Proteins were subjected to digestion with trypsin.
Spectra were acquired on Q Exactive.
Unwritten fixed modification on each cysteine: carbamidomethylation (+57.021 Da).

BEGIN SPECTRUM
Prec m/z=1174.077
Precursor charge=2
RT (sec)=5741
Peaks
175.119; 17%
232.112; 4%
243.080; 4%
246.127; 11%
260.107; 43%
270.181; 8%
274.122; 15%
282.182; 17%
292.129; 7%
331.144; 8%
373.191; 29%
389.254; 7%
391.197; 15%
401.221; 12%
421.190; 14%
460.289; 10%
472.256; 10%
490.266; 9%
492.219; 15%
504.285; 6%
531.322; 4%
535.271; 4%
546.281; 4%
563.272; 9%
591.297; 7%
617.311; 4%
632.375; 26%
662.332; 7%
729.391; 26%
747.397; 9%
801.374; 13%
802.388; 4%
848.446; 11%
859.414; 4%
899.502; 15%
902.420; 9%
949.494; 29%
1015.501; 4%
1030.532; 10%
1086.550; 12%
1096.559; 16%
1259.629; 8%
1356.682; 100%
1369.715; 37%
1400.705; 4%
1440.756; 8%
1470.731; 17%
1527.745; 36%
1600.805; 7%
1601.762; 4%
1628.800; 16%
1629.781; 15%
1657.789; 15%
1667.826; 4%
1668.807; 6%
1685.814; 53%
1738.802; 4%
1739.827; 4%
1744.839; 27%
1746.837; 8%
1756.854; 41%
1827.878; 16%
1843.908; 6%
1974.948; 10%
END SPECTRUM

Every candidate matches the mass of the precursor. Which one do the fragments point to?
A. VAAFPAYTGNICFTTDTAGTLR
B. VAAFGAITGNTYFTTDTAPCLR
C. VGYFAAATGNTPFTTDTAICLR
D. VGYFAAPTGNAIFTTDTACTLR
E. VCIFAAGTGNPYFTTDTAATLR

Choice E (VCIFAAGTGNPYFTTDTAATLR). b and y ions matched in the spectrum: 2 for A, 1 for B, 4 for C, 2 for D and 22 for E.

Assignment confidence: 0.99
Labelled peaks: 175.119: y1 +R; 389.254: y3 +TL; 460.289: y4 +A; 531.322: y5 +A; 632.375: y6 +T; 747.397: y7 +D; 848.446: y8 +T; 949.494: y9 +T; 1096.559: y10 +F; 1259.629: y11 +Y; 1356.682: y12 +P; 1470.731: y13 +N; 1527.745: y14 +G; 1628.800: y15 +T; 1685.814: y16 +G; 1756.854: y17 +A; 1827.878: y18 +A; 1974.948: y19 +F; 260.107: b2 +VC; 373.191: b3 +I; 591.297: b5 +FA; 662.332: b6 +A; 729.391: y7-H2O; 1667.826: y16-H2O; 1668.807: y16-NH3; 1739.827: y17-NH3; 802.388: b8-H2O; 859.414: b9-H2O; 232.112: a2; 246.127: internal CI-CO; 274.122: internal CI; 421.190: internal CIF